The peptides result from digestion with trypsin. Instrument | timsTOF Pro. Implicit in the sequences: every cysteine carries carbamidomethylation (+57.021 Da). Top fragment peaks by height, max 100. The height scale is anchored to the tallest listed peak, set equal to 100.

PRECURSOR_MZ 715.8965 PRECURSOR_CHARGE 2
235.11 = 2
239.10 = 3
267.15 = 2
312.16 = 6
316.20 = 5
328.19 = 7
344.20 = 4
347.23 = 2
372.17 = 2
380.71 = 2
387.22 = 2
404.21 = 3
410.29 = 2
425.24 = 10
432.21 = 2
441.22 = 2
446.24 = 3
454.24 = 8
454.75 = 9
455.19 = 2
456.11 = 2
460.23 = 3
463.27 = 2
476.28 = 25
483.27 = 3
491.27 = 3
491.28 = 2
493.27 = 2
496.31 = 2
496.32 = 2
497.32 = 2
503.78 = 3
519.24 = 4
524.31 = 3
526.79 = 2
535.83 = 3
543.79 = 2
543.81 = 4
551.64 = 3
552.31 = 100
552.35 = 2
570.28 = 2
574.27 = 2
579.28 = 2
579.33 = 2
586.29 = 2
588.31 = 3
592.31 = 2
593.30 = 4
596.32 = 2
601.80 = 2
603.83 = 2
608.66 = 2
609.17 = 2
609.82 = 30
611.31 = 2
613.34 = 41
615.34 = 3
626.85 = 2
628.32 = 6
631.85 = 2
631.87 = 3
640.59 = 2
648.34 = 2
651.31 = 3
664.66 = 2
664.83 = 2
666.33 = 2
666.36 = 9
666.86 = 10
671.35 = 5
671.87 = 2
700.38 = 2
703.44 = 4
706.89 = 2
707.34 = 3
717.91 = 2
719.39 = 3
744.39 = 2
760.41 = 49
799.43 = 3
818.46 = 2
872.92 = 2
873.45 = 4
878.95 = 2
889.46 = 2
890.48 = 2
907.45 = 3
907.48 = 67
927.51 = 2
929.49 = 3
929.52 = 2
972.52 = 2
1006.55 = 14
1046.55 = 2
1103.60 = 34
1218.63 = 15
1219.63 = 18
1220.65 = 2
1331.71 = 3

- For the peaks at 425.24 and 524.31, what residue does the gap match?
  The spacing comes out at 99.07. That corresponds to valine (V), residue mass 99.07.

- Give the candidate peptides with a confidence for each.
  VLDPVFFHSTLR, probability 99%

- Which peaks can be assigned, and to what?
  int(DPV) 312.16
b3 328.19
int(PVF) 344.20
y6^2 380.71
b4 425.24
int(FFH) 432.21
y7^2 454.24
y7^2 13C 454.75
y4 476.28
int(PVFF) 491.27
a5 496.32
y8^2 503.78
b5 524.31
y9-NH3^2 543.79
y9^2 552.31
y5-NH3 596.32
y10^2 609.82
y5 613.34
int(PVFFH) 628.32
y11^2 666.36
y11^2 13C 666.86
precursor-H2O^2 706.89
y6 760.41
b7 818.46
y7-H2O 889.46
y7 907.48
y8 1006.55
y9 1103.60
y10 1218.63
y10 13C 1219.63
y11 1331.71

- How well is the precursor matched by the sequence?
  Theoretical m/z 715.8932; mass error +4.7 ppm.